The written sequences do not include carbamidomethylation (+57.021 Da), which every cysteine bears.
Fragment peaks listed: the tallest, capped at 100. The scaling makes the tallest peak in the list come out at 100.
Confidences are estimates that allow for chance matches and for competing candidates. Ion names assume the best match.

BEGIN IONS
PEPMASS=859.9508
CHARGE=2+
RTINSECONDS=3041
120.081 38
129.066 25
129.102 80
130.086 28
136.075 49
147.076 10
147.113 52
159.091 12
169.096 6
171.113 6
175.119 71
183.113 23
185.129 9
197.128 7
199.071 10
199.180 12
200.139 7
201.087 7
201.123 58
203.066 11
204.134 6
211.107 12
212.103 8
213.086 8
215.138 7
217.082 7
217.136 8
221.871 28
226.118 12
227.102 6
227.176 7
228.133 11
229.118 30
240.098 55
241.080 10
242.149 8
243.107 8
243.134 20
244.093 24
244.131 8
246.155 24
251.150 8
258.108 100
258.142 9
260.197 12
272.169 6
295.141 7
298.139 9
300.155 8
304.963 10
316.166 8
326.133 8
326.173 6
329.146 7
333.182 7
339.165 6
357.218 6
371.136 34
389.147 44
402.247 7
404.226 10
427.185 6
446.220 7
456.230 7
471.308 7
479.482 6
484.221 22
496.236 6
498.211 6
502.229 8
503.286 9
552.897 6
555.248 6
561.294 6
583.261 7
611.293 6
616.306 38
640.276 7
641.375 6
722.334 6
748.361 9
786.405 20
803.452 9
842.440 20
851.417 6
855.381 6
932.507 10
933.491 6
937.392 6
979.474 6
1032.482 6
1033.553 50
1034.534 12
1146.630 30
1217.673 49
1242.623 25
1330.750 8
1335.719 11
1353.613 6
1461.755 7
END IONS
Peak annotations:
ion	m/z
y1-H2O	129.102
y1-NH3	130.086
y1	147.113
b2-H2O	240.098
b2-NH3	241.080
b2	258.108
internal MIA	316.166
b3-H2O	371.136
b3	389.147
b4-H2O	484.221
b4	502.229
y7	803.452
y8	932.507
y9	1033.553
y10	1146.630
y11	1217.673
y12	1330.750
Proposed peptides:
* EQMIALTEANETLKK - secure, 98%
Molecular formula: C73H127N19O26S
Theoretical neutral mass: 1717.8920 Da
Precursor error: -2.9 ppm
Share of listed intensity explained: 37%
Bond coverage: 8 of 14
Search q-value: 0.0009
Protein: Golgin subfamily A member 3 (Golga3, P55937)
Protein positions: 940-954
Organism: Mus musculus
Precursor neutral mass: 1717.887 Da
Order not shown by the fragments: E1-Q2, A9-K14

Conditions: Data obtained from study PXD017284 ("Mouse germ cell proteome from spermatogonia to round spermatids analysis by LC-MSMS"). Sample organism: Mus musculus. The sample: material: male germ cells; time: round spermatids; fraction: fraction 1. The digesting enzyme was trypsin. Fragmentation by HCD; spectra measured on Q Exactive HF.